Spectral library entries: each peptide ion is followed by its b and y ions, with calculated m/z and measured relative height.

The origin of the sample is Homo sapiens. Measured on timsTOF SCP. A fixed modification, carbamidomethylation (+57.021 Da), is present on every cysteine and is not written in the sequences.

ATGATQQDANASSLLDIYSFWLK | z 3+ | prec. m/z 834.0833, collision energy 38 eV
260.197  181 y2
402.198  365 b5
592.821  81 y9 2+
593.345  461 y4
658.315  263 b7
680.377  845 y5
692.879  99 y11 2+
736.395  125 y12 2+
773.342  287 b8
828.935  109 y14 2+
843.440  999 y6
844.380  309 b9
921.967  69 y16 2+
956.524  525 y7
958.422  414 b10
1029.460  459 b11
1050.026  65 y18 2+
1071.551  628 y8
1116.492  51 b12
1184.635  442 y9
1203.524  177 b13
1297.719  104 y10
1316.608  57 b14
1471.783  78 y12
1657.803  37 b17

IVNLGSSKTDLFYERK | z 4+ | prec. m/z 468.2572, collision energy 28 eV
432.257  677 y3
440.287  645 b4
485.753  559 y7 2+
595.320  832 y4
600.325  739 y9 2+
643.841  391 y10 2+
687.357  999 y11 2+
715.867  602 y12 2+
742.388  124 y5
772.409  751 y13 2+
829.431  496 y14 2+
855.472  434 y6
970.499  453 y7
1015.542  372 b10
1071.547  633 y8

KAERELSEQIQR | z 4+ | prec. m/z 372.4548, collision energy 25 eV
303.178  242 y2
364.208  452 b6 2+
407.725  659 b7 2+
416.262  999 y3
472.246  677 b8 2+
485.283  470 b4
536.275  856 b9 2+
544.320  184 y4
614.326  367 b5
727.410  278 b6
814.442  264 b7
943.484  264 b8

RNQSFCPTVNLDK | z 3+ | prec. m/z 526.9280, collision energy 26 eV
243.625  669 b4 2+
375.224  369 y3
393.721  470 y7 2+
399.210  435 b3
473.737  509 y8 2+
486.242  249 b4
489.267  179 y4
588.335  661 y5
633.310  999 b5
659.322  311 b11 2+
689.383  404 y6
786.436  707 y7
793.341  552 b6
946.466  206 y8
991.441  327 b8

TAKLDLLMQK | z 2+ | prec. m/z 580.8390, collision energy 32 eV
406.212  768 y3
519.296  831 y4
642.382  484 b6
747.407  946 y6
860.491  915 y7
988.586  999 y8

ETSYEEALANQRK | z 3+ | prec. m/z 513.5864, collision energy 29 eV
231.098  749 b2
400.741  833 y7 2+
431.272  728 y3
465.262  902 y8 2+
529.783  999 y9 2+
545.315  548 y4
610.235  368 b5
611.315  486 y10 2+
616.353  562 y5
654.831  895 y11 2+
705.355  812 y12 2+
729.437  333 y6
739.278  583 b6
800.474  506 y7
929.516  736 y8
1058.559  472 y9

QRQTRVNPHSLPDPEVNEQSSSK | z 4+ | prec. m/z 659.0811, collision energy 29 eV
602.818  738 b10 2+
658.802  999 y12 2+
659.360  65 b11 2+
765.400  522 b13 2+
779.353  816 y7
878.448  359 b15 2+
1007.464  548 y9

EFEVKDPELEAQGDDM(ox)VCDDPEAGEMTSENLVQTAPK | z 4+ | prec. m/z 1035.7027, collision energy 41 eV
315.203  999 y3
416.250  779 y4
544.309  955 y5
708.338  878 b12 2+
788.388  911 y15 2+
870.504  110 y8
1216.573  549 b10

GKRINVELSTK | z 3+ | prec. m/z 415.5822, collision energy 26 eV
248.160  489 y2
285.180  359 b5 2+
334.714  477 b6 2+
335.193  420 y3
342.225  453 b3
399.235  461 b7 2+
448.277  999 y4
455.309  457 b4
455.777  232 b8 2+
530.311  750 y9 2+
569.352  461 b5
577.319  400 y5
668.420  383 b6
790.430  265 y7
797.463  269 b7
910.547  236 b8

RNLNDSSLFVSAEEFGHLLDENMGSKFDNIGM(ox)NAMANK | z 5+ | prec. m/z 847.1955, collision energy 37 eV
332.193  426 y3
450.730  999 b8 2+
524.265  929 b9 2+
534.270  210 y5
613.305  356 b5
652.833  601 b12 2+
700.337  517 b6
717.355  440 b13 2+
787.369  440 b7
900.453  356 b8
1047.522  272 b9
1051.951  475 y19 2+
1065.534  559 b19 2+

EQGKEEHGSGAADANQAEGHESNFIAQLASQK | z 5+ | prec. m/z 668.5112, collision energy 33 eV
315.130  999 b3
362.203  550 y3
433.241  319 y4
546.325  558 y5
591.263  883 b12 2+
648.776  340 b13 2+
674.383  224 y6
684.295  384 b14 2+
745.420  463 y7
765.389  65 y14 2+
865.429  796 y16 2+
1241.019  348 b24 2+

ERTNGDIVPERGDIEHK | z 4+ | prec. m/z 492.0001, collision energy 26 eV
284.172  759 y2
337.149  671 b6 2+
413.214  575 y3
492.249  780 y8 2+
501.242  370 b4
526.298  472 y4
540.775  999 y9 2+
556.273  452 b10 2+
590.309  828 y10 2+
646.852  766 y11 2+
673.290  855 b6
720.347  746 b13 2+
786.374  575 b7
885.442  62 b8

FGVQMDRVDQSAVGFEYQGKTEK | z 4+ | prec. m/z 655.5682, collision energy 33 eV
205.097  218 b2
276.155  574 y2
304.166  505 b3
377.203  282 y3
427.224  48 y7 2+
432.224  452 b4
491.746  940 y8 2+
505.298  516 y4
524.748  446 b9 2+
562.320  600 y5
563.265  175 b5
565.280  999 y9 2+
588.777  478 b10 2+
593.791  659 y10 2+
632.293  739 b11 2+
643.325  638 y11 2+
667.812  829 b12 2+
678.843  606 y12 2+
690.378  462 y6
717.346  462 b13 2+
722.359  106 y13 2+
745.856  611 b14 2+
786.389  197 y14 2+
819.391  516 b15 2+
834.393  547 b7
853.441  468 y7
965.444  239 b17 2+
982.484  484 y8
1029.000  595 y18 2+
1048.488  186 b9
1129.552  266 y9
1158.550  175 y20 2+
1186.574  324 y10
1285.642  303 y11

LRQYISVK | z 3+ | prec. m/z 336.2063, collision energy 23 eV
246.181  612 y2
270.192  612 b2
333.213  698 y3
398.251  439 b3
446.297  999 y4
561.314  827 b4